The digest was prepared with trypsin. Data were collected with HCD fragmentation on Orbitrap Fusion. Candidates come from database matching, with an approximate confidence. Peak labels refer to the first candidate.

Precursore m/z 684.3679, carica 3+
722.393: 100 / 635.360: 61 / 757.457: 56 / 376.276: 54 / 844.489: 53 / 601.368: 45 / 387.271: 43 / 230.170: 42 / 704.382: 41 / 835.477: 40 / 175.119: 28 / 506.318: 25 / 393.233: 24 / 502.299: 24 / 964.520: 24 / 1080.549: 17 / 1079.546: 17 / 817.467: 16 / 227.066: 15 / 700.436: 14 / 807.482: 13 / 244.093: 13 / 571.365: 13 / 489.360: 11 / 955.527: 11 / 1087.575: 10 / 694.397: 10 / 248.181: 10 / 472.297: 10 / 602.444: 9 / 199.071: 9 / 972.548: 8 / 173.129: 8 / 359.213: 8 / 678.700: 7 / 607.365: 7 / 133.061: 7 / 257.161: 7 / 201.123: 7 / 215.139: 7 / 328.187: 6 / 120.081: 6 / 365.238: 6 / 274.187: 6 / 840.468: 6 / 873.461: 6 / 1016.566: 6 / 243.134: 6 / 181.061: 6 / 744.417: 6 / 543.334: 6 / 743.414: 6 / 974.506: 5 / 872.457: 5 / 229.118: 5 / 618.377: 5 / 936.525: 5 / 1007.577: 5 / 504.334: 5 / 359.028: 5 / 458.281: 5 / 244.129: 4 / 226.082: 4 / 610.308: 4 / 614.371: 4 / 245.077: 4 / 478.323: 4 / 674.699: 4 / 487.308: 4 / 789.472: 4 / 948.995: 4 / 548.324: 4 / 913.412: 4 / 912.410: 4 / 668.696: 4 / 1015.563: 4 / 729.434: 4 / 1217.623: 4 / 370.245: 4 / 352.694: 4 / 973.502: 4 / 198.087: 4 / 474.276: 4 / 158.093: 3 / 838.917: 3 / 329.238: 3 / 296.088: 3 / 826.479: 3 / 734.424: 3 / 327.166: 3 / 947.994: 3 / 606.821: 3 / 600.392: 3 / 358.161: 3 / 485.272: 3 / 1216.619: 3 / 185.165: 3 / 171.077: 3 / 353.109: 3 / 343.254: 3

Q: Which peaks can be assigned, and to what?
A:
y1 +R	175.119
y2 +V	274.187
y3 +L	387.271
y4 +D	502.299
y5 +V	601.368
y6 +V	700.436
y7 +G	757.457
y8 +S	844.489
y9 +Q	972.548
y10 +D	1087.575
y11 +E	1216.619
b1 +[TMT6plex]-Y	393.233
b2 +L	506.318
b3 +E	635.360
b4 +S	722.393
b5 +L	835.477
b6 +E	964.520
b7 +D	1079.546
y1-NH3	158.093
y2-NH3	257.161
y3-NH3	370.245
y4-NH3	485.272
y8-H2O	826.479
y9-NH3	955.527
b4-H2O	704.382
b5-H2O	817.467
a1	365.238
a2	478.323
a3	607.365
a4	694.397
a5	807.482
a6	936.525
internal SL-CO	173.129
internal SL	201.123
internal LE-CO	215.139
internal ED-H2O	227.066
internal DL	229.118
internal LE	243.134
internal DQ	244.093
internal SGV	244.129
internal ED	245.077
internal VDL	328.187
internal LED	358.161
cleaved tag	230.170
b7 13C	1080.549
y11 13C	1217.623

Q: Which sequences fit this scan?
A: [TMT6plex]-YLESLEDQSGVVDLVR (99%)

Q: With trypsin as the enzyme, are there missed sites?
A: No missed sites.

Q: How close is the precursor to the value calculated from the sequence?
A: The theoretical value, m/z 684.3668, yields a relative error of +1.6 ppm.